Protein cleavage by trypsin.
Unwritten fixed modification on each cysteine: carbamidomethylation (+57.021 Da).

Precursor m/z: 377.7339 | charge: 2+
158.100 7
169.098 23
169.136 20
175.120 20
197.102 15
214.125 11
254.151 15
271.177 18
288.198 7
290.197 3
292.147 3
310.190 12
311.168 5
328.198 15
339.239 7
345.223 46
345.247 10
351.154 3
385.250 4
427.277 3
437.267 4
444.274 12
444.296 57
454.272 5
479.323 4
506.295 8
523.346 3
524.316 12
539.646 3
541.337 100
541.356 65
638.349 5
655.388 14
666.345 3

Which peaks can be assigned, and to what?
| m/z | ion |
|---|---|
| 175.120 | y1 +R |
| 288.198 | y2 +L |
| 345.223 | y3 +G |
| 444.296 | y4 +V |
| 541.337 | y5 +P |
| 271.177 | y5^2 |
| 655.388 | y6 +N |
| 328.198 | y6^2 |
| 311.168 | b3 +VNP |
| 524.316 | y5-NH3 |
| 638.349 | y6-NH3 |
| 254.151 | int(PVG) |

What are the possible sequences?
VNPVGLR
Posterior probability: 0.99
Alternative assignments: none in contention

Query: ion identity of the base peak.
What appears at m/z 541.337 is y5, namely the last 5 residues (PVGLR), charge 1+.

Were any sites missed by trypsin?
The peptide contains none.